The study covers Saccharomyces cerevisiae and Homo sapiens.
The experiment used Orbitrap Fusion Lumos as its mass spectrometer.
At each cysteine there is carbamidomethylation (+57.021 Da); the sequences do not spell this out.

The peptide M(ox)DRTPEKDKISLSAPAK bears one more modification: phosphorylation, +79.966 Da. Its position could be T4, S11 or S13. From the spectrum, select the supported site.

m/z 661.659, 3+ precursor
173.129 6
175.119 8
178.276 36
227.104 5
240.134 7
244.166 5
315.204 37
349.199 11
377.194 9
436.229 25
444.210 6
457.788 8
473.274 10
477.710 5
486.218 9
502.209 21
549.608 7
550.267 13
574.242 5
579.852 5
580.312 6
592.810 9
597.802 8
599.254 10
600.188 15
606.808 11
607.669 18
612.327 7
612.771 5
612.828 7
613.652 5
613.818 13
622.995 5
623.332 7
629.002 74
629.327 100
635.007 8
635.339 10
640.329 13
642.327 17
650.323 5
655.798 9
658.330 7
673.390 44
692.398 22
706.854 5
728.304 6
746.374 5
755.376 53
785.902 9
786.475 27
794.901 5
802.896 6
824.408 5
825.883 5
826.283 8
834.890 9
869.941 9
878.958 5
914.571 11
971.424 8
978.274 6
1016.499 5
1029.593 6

On the basis of y7 at 673.390, y13++ at 692.398 and y8 at 786.475, the site that fits is T4, not S11. ion(s): y7 at 673.390, y13++ at 692.398 and y8 at 786.475 | fits: T4 | does not fit: S13. site: T4 | peptide: M(ox)DRT(ph)PEKDKISLSAPAK.

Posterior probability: 99%
Fragment ions:
  315.204 y3
  473.274 y5
  673.390 y7
  786.475 y8
  914.571 y9
  457.788 y9++
  1029.593 y10
  692.398 y13++
  600.188 b4
  826.283 b6
  599.254 b9++
  655.798 b10++
  834.890 b14++
  502.209 b4-H3PO4
  728.304 b6-H3PO4
  971.424 b8-H3PO4
  486.218 b8-H3PO4++
  550.267 b9-H3PO4++
  606.808 b10-H3PO4++
  650.323 b11-H3PO4++
  785.902 b14-H3PO4++
  825.883 b14-H2O++
  869.941 b16-H3PO4++
  629.002 precursor-H3PO4+++
  640.329 precursor-CH4SO+++
  227.104 int. PE
  240.134 int. APA
  629.327 precursor-H3PO4+++ isotope